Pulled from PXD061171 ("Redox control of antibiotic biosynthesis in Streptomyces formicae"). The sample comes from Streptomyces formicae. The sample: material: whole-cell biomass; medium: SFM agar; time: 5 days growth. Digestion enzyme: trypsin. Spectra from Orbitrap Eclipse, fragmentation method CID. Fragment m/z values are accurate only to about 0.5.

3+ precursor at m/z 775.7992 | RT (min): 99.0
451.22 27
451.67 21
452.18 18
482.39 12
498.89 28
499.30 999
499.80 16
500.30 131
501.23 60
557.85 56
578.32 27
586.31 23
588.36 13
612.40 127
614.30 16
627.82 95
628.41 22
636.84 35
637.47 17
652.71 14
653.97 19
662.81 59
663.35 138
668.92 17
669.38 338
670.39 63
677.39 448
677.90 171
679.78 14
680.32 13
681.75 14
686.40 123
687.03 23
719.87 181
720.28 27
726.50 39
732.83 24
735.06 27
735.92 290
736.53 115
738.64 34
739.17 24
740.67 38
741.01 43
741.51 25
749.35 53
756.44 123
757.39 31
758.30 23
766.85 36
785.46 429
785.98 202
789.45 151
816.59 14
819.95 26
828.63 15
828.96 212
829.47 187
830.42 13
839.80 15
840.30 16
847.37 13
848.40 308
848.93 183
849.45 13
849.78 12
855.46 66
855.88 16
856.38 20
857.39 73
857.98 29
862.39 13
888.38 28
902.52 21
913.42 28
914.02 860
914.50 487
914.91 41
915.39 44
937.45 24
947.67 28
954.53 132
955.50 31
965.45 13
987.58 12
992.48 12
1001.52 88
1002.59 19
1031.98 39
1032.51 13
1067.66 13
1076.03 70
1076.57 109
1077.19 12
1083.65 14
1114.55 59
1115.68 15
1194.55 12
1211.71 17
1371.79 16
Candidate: [+304.2071]-LAVEGAGVIGTVVVSGLPQVR, 99%
Chemical formula: C98[13C]7H182N26[15N]2O30
Monoisotopic mass: 2324.3752 Da
Mass error: +0.2 ppm
Matched intensity: 60%
Backbone bonds with an ion: 13 of 20
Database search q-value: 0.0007
Protein: UPF0303 protein KY5_3006 (KY5_3006, A0A291Q9B4)
Residues: 127-147
Species: Streptomyces formicae
Measured neutral mass: 2324.376 Da
Residues whose order the peaks leave open: L1-A6, P18-V20
Assignments: 499.30 y4, 586.31 b10^2, 612.40 y5, 627.82 b11-H2O^2, 636.84 b11^2, 663.35 y13^2, 669.38 y6, 670.39 y6 isotope, 677.39 b12-H2O^2, 686.40 b12^2, 735.92 b13^2, 741.01 y15^2, 756.44 y7, 757.39 y7 isotope, 785.46 b14^2, 819.95 b15-H2O^2, 828.96 b15^2, 848.40 b16-H2O^2, 855.46 y8, 902.52 b7, 914.02 b17^2, 954.53 y9, 955.50 y9 isotope, 1001.52 b8, 1002.59 b8 isotope, 1076.57 b20^2, 1211.71 y12